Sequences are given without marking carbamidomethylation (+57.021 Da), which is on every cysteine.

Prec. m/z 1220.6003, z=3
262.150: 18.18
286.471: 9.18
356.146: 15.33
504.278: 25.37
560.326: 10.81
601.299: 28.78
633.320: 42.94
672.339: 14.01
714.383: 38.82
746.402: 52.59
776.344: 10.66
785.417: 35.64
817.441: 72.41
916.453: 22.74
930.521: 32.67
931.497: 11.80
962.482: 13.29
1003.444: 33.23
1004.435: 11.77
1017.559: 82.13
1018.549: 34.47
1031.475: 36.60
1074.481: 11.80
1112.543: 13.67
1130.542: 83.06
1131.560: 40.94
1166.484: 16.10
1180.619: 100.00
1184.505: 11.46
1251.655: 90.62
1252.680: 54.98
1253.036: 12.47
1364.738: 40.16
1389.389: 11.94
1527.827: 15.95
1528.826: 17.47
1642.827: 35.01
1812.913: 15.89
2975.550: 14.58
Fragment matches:
262.150 y2
356.146 internal PEE
504.278 y4
601.299 b6
633.320 y5
714.383 b7
746.402 y6
785.417 b8
817.441 y7
916.453 b9
930.521 y8
962.482 y18-NH3(2+)
1017.559 y9
1031.475 b10
1112.543 b11-H2O
1130.542 b11
1180.619 y10
1251.655 y11
1364.738 y12
1642.827 y14
1812.913 y16
Ranking:
#1 MGELGLLAMDVPEEFSGAGLDYLAYSIALEEISR (prob. 99%)
Chemical formula: C163H255N37O54S2
Calculated monoisotopic mass: 3658.7787 Da
Mass error: +0.1 ppm
Explained intensity: 72%
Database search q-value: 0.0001
From protein: Short-chain specific acyl-CoA dehydrogenase, mitochondrial (Acads, G3HI59)
Protein's organism: Cricetulus griseus
Precursor neutral mass: 3658.779 Da
Order taken from the database: M1-L6, P12-A18, G19-L20, D21-Y22, E31-I32, S33-R34

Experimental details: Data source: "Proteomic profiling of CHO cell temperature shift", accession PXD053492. Sample organism: Cricetulus griseus. Recorded for this sample: strain: CHO-K1 (monoclonal antibody producing); material: cells; medium: SFM-II; treatment: temperature shift to 31 °C. The proteins had been digested by trypsin. Measured on Orbitrap Eclipse (HCD).